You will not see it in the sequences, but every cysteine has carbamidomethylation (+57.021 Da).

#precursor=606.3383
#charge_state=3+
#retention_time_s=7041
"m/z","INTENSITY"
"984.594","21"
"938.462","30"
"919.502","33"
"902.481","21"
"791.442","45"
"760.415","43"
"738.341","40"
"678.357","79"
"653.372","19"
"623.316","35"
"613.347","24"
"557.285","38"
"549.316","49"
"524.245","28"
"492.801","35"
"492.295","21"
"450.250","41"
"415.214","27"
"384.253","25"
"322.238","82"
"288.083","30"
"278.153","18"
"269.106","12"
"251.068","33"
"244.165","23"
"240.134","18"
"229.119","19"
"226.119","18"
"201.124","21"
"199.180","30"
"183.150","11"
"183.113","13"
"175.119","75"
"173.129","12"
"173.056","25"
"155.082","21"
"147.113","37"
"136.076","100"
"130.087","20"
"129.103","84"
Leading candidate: QKLTAQVEQLEVFQR
Conf.: 0.90
Alternatives: none
Modified residues: none | Molecular formula: C80H133N23O25 | Theoretical neutral mass: 1815.9843 Da | Share of listed intensity explained: 27% | From protein: Nuclear mitotic apparatus protein 1 (NUMA1, Q14980) | Location: 1531-1545 | Protein's organism: Homo sapiens | Residues whose order the peaks leave open: Q1-E8, F13-Q14
Fragment matches:
y1+ 175.119
b2-NH3+ 240.134
y3+ 450.250
y4+ 549.316
y5+ 678.357
y6+ 791.442
y7-NH3+ 902.481
y7+ 919.502

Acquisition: The sample derives from Homo sapiens. The sample: material: colon mucosa biopsy; clinical group: rheumatoid arthritis, gastrointestinal healthy; method: label-free LC-MS/MS, Q Exactive Plus, positive DDA. The sample was digested using trypsin. The spectra were recorded with HCD fragmentation.